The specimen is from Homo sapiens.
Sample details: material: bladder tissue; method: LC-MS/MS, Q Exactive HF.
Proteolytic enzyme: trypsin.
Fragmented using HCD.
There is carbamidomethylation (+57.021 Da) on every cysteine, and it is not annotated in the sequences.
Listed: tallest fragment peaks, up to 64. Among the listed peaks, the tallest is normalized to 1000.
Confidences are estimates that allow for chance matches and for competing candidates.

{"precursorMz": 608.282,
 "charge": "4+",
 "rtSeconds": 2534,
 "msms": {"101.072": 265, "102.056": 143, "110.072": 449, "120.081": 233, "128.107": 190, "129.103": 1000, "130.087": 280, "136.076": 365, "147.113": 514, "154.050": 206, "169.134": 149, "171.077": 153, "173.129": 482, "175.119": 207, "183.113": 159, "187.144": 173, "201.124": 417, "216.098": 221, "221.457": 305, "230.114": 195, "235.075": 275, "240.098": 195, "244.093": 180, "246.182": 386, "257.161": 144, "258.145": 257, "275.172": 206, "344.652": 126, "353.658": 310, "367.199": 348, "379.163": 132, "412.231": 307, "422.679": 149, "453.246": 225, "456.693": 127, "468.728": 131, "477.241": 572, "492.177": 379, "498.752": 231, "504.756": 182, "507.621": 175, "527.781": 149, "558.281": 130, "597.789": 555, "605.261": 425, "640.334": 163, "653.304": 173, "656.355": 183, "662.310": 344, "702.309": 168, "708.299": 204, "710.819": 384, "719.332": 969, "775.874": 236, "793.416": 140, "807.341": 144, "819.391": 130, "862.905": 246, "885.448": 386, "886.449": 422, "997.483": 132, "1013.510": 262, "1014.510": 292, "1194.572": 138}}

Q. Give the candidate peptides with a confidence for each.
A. SM(ox)EQLTSSLNEGENTHMIHQK (high)

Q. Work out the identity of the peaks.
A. {"imm Q": 101.072, "imm E": 102.056, "imm H": 110.072, "y1-H2O": 129.103, "y1-NH3": 130.087, "y1": 147.113, "b2-CH4SO": 171.077, "b2": 235.075, "y2-H2O": 257.161, "y2-NH3": 258.145, "y2": 275.172, "y3": 412.231, "b4": 492.177, "y8++": 504.756, "y10++": 597.789, "b5": 605.261, "y11-H2O++": 653.304, "y5": 656.355, "y11++": 662.310, "y12-NH3++": 710.819, "y12++": 719.332, "y13++": 775.874, "y6": 793.416, "y14++": 819.391, "y15++": 862.905, "y10": 1194.572}

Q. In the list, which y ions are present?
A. y1, y2, y3, y5, y6, y8, y10, y11, y12, y13, y14 and y15.

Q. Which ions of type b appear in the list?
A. b2, b4 and b5.

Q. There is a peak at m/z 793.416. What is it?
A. You are looking at y6 at m/z 793.416, which corresponds to the last 6 residues (HMIHQK), charge 1+.

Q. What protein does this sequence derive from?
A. Elongation factor-like GTPase 1 (EFL1, Q7Z2Z2), residues 775 to 795.